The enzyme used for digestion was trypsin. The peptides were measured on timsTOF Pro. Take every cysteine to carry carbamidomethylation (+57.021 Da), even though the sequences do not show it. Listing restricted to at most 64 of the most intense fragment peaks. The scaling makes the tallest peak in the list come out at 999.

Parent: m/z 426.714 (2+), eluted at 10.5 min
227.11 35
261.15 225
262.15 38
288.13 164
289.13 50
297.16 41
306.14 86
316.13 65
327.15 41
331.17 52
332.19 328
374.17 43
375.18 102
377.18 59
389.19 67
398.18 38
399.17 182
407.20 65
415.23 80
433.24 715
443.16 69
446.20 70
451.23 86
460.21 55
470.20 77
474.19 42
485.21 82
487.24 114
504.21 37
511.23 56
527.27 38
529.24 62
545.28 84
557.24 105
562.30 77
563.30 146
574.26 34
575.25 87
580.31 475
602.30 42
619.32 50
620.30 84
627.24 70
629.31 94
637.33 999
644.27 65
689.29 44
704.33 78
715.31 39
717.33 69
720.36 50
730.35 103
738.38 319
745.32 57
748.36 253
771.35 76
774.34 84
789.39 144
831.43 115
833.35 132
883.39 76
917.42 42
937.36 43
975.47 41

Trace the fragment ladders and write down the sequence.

The 2+ precursor ion, m/z 426.714, has neutral mass 851.413 Da.

y ladder, starting at 19.018 for water plus a proton, read from the C-terminus:
y2 261.15: +242.13 = perhaps E + L/I, or K + N (order unknown)
y3 332.19: +71.04 = A
y4 433.24: +101.05 = T
y5 580.31: +147.07 = F
y6 637.33: +57.02 = G
y7 738.38: +101.05 = T
Difference between MH+ and the last y ion: 114.04 = N

Partial sequence: NTGFTA[gap 242.13].

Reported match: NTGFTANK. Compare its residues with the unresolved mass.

NK accounts for the 242.13 gap (calc. 242.138).
Its calculated mass is 851.414 Da, and the precursor gives 851.413.

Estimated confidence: near certain
Interpreted peaks:
261.15 y2
332.19 y3
433.24 y4
580.31 y5
637.33 y6
738.38 y7
415.23 y4-H2O
562.30 y5-H2O
619.32 y6-H2O
620.30 y6-NH3
720.36 y7-H2O
504.21 b5-NH3
574.26 b6-H2O
575.25 b6-NH3
689.29 b7-NH3
288.13 int. TGF-H2O
306.14 int. TGF
407.20 int. TGFT